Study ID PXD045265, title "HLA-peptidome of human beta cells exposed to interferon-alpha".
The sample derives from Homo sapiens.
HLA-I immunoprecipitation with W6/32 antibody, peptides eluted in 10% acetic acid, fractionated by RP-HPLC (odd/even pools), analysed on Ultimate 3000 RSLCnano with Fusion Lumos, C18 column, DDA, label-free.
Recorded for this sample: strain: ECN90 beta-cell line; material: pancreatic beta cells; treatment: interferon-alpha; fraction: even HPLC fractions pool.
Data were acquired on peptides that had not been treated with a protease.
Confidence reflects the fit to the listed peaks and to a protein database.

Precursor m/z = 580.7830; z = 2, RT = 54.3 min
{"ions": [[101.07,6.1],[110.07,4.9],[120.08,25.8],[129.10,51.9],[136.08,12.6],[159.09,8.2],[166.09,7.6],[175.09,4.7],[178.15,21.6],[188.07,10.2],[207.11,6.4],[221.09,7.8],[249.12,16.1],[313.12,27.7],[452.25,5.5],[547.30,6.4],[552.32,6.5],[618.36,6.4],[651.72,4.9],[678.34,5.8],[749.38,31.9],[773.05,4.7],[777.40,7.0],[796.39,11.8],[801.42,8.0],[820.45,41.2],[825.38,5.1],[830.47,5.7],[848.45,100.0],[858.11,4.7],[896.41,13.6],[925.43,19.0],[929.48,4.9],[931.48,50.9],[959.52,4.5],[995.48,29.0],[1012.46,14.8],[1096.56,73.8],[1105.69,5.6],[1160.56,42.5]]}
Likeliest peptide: KRFDMAVM(+15.99)F
Confidence: 0.99
Mods: oxidation on M8; Chemical formula: C52H81N13O13S2; Mass error: -0.3 ppm; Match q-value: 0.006; Protein's organism: Homo sapiens; Measured neutral mass: 1159.551 Da
Fragment assignments: 848.45 b7; 931.48 b8-CH4SO; 1160.56 parent; 820.45 a7; 749.38 b6; 995.48 b8; 313.12 y2; 120.08 imm F; 249.12 y2-CH4SO; 166.09 y1; 547.30 b4; 678.34 b5
Likely interfering peptide: FSEEDYRTL [z=2] - 552.32 y4; 796.39 y6; 925.43 y7; 1012.46 y8